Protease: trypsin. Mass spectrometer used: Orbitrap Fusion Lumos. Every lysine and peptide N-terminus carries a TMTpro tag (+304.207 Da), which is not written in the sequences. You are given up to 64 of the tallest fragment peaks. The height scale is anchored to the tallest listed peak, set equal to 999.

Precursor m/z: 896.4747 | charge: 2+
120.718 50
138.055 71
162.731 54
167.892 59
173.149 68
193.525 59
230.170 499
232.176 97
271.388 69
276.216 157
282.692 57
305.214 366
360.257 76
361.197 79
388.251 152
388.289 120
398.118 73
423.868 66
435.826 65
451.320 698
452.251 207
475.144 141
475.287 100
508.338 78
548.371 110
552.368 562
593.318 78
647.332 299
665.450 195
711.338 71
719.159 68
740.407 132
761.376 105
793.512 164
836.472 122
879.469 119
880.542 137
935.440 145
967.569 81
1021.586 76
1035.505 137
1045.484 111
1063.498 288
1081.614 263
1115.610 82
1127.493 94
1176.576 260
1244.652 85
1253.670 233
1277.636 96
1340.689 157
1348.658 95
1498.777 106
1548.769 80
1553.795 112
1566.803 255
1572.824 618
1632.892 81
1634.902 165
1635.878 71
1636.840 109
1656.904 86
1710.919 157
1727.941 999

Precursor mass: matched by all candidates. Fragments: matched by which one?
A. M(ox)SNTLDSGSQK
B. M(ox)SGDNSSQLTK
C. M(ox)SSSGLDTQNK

Answer: B (M(ox)SGDNSSQLTK). Count of matched b and y ions: 4 for A, 12 for B and 4 for C.

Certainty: confident
Fragment matches:
| m/z | ion |
|---|---|
| 305.214 | intact tag |
| 451.320 | y1 |
| 452.251 | b1 |
| 475.287 | y6-H2O^2 |
| 552.368 | y2 |
| 647.332 | b4-CH4SO |
| 665.450 | y3 |
| 711.338 | b4 |
| 761.376 | b5-CH4SO |
| 793.512 | y4 |
| 880.542 | y5 |
| 935.440 | b7-CH4SO |
| 967.569 | y6 |
| 1063.498 | b8-CH4SO |
| 1081.614 | y7 |
| 1127.493 | b8 |
| 1176.576 | b9-CH4SO |
| 1253.670 | y9 |
| 1277.636 | b10-CH4SO |
| 1340.689 | y10 |